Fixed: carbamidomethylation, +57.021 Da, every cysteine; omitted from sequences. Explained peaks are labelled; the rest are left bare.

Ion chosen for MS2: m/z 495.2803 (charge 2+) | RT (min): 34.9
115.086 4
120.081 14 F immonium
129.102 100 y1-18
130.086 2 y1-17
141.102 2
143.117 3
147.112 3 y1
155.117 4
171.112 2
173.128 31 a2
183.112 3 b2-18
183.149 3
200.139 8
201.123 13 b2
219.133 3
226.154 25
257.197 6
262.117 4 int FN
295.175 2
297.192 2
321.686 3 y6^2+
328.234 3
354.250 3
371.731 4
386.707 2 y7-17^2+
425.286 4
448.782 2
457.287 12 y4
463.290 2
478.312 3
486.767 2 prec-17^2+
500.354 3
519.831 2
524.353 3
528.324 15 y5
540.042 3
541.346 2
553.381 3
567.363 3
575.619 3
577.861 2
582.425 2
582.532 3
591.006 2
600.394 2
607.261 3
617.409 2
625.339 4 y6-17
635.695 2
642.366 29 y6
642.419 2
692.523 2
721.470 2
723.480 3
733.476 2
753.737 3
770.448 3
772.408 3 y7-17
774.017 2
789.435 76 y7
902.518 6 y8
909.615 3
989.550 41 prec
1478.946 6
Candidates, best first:
#1 SLFNAPRGK | 0.99
Elemental formula: C44H72N14O12
Calculated mass: 988.5454 Da
Mass error: +0.6 ppm
Taxon: Homo sapiens
Residues whose order the peaks leave open: P6-G8

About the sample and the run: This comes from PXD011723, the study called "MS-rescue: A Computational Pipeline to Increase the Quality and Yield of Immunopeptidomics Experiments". Sample source (organism): Homo sapiens. Keep in mind that nobody digested this sample with a protease before measuring it. The instrument in this experiment was Orbitrap Fusion Lumos.